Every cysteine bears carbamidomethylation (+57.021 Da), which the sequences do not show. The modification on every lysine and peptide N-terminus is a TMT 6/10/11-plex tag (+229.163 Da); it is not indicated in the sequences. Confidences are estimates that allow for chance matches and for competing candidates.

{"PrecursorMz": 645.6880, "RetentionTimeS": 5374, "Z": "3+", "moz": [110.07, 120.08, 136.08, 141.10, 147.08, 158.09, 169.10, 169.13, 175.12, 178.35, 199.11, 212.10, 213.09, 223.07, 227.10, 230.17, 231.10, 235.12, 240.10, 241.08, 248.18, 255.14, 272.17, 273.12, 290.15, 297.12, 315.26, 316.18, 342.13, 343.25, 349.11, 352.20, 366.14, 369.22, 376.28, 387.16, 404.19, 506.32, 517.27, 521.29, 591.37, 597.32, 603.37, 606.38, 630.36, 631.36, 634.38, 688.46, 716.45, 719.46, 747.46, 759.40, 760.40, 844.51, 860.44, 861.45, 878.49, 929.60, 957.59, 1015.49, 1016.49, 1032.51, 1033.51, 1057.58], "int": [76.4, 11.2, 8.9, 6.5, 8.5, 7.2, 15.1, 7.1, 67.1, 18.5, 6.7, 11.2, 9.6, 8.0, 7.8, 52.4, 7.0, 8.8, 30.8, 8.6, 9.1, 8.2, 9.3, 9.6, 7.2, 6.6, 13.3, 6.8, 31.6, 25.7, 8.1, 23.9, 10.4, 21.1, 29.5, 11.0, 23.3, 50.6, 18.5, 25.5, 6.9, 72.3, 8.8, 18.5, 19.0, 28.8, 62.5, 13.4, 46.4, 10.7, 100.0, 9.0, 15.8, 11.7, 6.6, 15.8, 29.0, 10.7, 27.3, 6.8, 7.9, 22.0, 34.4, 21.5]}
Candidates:
- IYPLPEDPAIPMPPR (0.99)
PTMs: only the fixed ones | Monoisotopic mass: 1934.0538 Da | Mass error: -6.0 ppm | Matched intensity: 38% | Precursor neutral mass: 1934.042 Da
Fragment matches: 136.08 is imm. Y; 158.09 is y1-17; 175.12 is y1; 230.17 is cleaved tag; 255.14 is y2-17; 272.17 is y2; 315.26 is a1; 342.13 is int. PED; 343.25 is b1; 352.20 is y3-17; 369.22 is y3; 506.32 is b2; 597.32 is y5; 603.37 is b3; 688.46 is a4; 716.45 is b4; 878.49 is y8; 1057.58 is b7

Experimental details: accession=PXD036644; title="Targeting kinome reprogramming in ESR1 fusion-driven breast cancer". Species in the dataset: Homo sapiens and Mus musculus. The sample: material: patient-derived xenograft tumor; clinical group: ER-positive breast cancer; fraction: 04. The proteins underwent trypsin digestion. MS instrument: LTQ Orbitrap | fragmentation: HCD.